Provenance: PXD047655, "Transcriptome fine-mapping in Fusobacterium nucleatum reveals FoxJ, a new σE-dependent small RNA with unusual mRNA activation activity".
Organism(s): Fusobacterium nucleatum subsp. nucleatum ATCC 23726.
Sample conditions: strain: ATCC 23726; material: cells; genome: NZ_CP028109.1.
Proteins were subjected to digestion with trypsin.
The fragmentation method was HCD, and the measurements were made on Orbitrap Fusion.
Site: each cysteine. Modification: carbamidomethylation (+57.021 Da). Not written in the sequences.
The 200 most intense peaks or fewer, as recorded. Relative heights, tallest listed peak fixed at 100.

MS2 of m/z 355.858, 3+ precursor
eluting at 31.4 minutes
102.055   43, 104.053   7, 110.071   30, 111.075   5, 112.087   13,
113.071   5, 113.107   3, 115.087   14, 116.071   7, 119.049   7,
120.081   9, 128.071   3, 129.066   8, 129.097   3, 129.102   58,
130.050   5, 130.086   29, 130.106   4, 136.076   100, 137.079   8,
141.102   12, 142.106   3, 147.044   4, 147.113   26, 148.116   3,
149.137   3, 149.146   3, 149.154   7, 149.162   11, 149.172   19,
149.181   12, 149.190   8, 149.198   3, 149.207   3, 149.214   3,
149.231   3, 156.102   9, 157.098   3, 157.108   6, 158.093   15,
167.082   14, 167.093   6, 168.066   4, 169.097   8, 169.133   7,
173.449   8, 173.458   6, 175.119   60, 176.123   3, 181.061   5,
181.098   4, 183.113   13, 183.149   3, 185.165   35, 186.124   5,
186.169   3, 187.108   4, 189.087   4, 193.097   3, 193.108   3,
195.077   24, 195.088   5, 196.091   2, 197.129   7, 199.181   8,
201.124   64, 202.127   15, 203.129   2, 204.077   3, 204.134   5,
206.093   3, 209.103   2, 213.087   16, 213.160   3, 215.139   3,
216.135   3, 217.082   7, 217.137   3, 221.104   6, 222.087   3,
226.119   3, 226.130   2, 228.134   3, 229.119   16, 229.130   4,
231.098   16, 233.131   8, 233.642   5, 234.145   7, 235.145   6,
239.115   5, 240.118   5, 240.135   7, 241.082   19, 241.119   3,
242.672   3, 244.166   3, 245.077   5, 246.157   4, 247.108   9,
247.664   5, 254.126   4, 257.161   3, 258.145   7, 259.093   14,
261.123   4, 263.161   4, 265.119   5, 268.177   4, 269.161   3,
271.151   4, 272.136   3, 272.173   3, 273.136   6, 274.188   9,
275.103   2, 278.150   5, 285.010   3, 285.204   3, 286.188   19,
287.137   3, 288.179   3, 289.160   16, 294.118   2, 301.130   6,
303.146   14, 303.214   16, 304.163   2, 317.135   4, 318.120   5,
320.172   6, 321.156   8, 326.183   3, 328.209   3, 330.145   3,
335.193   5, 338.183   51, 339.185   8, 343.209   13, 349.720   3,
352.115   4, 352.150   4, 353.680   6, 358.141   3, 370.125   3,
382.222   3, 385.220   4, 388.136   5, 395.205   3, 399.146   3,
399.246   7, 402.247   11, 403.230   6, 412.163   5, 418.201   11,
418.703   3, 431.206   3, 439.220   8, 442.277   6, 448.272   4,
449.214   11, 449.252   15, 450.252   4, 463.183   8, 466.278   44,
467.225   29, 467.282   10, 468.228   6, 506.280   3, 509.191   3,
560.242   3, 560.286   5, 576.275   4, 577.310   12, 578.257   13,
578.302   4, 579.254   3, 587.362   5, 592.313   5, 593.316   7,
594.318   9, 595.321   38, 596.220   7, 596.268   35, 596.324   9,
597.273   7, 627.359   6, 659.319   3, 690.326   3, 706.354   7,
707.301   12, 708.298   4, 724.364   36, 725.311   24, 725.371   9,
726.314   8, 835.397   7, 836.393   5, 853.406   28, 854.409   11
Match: IVEEEYRK
Confidence: 80%
Alternatives: KIVEEEYR (prob. 20%)
The fragments do not clearly separate these candidates.
Neutral mass: 1064.552 Da
Fragment ions, taking the likeliest candidate: 136.076 immonium Y, 129.102 y1-H2O, 466.278 y3, 102.055 immonium E, 595.321 y4, 724.364 y5, 185.165 a2, 130.086 y1-NH3, 853.406 y6, 147.113 y1, 286.188 y2-NH3, 289.160 y4-H2O 2+, 303.214 y2, 449.252 y3-NH3, 112.087 immonium R-NH3, 578.257 internal EEYR, 577.310 y4-H2O, 418.201 y6-H2O 2+, 449.214 internal EYR, 854.409 y6 M+1, 467.282 y3 M+1, 725.371 y5 M+1, 596.324 y4 M+1, 137.079 immonium Y M+1, 835.397 y6-H2O, 706.354 y5-H2O, 353.680 y5-H2O 2+, 233.642 y3 2+, 388.136 internal EEE, 836.393 y6-H2O M+1, 450.252 y3-NH3 M+1, 130.106 y1-H2O M+1, 186.169 a2 M+1, 285.204 y2-H2O, 213.160 b2, 431.206 internal EYR-H2O, 418.703 y6-H2O 2+ M+1, 148.116 y1 M+1, 370.125 internal EEE-H2O